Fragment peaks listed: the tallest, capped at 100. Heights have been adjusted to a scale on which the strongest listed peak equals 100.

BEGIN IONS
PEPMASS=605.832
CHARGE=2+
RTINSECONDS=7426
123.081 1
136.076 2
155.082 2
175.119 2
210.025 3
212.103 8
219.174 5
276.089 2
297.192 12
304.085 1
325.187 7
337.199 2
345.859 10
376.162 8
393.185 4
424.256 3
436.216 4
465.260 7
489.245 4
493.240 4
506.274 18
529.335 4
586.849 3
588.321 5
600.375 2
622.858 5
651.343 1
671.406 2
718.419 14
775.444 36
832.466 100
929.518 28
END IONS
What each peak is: 325.187 internal VPAG | 436.216 b5+ | 489.245 b6-H2O+ | 775.444 y8+ | 832.466 y9+
Possible peptides:
1. (pyro)-QVPAGARATGATK, low, 55%
2. none of these, low, 45%

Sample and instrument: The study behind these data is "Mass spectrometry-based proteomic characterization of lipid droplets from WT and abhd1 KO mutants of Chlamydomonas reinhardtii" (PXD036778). The material is from Chlamydomonas reinhardtii. The sample: material: isolated lipid droplets; treatment: nitrogen starvation; genotype: abhd1-1 knockout. The protein sample was treated with trypsin for digestion. MS used: Q Exactive HF.